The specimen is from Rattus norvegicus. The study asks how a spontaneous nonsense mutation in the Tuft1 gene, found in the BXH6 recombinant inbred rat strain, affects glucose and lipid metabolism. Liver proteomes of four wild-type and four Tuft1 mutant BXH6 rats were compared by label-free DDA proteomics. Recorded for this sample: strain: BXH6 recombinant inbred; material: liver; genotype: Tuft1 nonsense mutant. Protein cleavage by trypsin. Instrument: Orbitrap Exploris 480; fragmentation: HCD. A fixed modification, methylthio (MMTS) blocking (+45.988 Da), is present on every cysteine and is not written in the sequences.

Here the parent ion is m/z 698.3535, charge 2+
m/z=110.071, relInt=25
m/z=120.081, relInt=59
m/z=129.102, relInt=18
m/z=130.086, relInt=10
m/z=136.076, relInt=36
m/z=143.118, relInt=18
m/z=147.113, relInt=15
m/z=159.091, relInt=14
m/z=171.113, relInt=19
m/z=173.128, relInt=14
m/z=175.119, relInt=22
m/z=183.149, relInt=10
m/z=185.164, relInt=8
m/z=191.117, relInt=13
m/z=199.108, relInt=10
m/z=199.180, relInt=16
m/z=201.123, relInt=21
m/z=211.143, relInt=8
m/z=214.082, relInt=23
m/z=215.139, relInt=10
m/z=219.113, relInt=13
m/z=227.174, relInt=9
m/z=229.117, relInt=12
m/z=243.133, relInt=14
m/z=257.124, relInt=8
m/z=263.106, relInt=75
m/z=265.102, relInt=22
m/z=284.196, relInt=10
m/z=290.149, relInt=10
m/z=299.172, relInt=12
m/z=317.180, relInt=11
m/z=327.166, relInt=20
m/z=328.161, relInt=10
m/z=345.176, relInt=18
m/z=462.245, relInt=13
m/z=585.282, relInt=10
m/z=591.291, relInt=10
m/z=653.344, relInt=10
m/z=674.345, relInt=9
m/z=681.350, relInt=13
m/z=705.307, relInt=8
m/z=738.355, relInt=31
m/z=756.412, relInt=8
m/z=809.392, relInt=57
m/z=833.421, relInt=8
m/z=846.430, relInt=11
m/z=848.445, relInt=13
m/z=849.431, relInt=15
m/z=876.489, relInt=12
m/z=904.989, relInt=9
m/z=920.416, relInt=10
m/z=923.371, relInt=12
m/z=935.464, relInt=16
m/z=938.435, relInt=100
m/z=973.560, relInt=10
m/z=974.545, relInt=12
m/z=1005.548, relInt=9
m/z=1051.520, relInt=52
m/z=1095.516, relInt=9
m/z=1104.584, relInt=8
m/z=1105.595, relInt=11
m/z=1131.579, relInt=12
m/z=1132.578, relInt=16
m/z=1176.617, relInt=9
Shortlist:
- GSSLIEAFETWR, probability 99%
Formula: C63H94N16O20
Calculated monoisotopic mass: 1394.6830 Da
Mass error: +6.7 ppm
Cleavages seen: 7 of 11
Protein match: Dihydropyrimidinase (Dpys, Q63150)
Position in protein: 107-118
Species: Rattus norvegicus
Neutral mass: 1394.692 Da
Stretches of unproven order: G1-L4, T10-W11
Peak annotations:
imm(F): 120.081
imm(W): 159.091
y1: 175.119
b3-18: 214.082
a4: 317.180
b4-18: 327.166
b4: 345.176
y3: 462.245
y4: 591.291
y5: 738.355
y6: 809.392
y7: 938.435
y8: 1051.520